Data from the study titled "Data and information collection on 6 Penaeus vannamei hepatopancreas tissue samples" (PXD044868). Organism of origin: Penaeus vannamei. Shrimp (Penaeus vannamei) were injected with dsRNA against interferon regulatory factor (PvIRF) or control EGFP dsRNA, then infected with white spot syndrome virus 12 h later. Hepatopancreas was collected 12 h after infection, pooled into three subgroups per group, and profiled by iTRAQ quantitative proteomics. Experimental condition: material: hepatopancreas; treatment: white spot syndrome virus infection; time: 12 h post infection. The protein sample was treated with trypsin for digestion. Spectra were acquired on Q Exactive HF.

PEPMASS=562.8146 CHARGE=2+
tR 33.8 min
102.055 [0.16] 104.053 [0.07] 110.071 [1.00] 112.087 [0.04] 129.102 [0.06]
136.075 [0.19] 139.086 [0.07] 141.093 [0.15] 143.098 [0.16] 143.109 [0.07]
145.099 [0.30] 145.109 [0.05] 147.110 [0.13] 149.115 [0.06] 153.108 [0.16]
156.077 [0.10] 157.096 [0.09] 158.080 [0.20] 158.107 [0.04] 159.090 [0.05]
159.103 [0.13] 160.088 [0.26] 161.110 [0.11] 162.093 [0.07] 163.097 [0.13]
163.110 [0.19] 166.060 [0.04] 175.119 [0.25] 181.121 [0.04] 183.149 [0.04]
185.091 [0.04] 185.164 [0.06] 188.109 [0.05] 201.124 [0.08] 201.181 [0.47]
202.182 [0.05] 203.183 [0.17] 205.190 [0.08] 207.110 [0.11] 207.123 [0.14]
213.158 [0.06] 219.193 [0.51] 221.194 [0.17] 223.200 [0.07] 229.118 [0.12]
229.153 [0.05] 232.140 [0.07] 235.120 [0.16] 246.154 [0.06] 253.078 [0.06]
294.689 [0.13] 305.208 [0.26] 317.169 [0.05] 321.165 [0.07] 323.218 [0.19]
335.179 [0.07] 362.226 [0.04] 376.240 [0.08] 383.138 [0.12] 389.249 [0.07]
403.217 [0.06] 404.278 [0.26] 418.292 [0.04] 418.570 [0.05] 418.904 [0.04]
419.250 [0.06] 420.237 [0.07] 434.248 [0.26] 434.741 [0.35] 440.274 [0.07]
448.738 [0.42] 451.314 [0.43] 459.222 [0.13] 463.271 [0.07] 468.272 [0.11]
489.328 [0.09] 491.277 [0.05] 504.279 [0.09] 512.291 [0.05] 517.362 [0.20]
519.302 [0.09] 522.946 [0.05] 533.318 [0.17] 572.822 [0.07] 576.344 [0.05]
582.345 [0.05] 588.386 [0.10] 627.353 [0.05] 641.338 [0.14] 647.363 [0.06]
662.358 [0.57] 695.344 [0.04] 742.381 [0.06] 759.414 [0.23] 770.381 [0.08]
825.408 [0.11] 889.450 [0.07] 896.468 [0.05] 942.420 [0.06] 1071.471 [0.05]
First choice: (+304.21)-EVEPHLP
Match confidence: 80%
Observed mass: 1123.615 Da
Assigned peaks: Imm-H at 110.071, b3 at 662.358, b5++ at 448.738, intact tag at 305.208, b1 at 434.248, b4 at 759.414, b2 at 533.318, Imm-E at 102.055, y4++ at 232.140, y4 at 463.271, b5 at 896.468, y2 at 229.153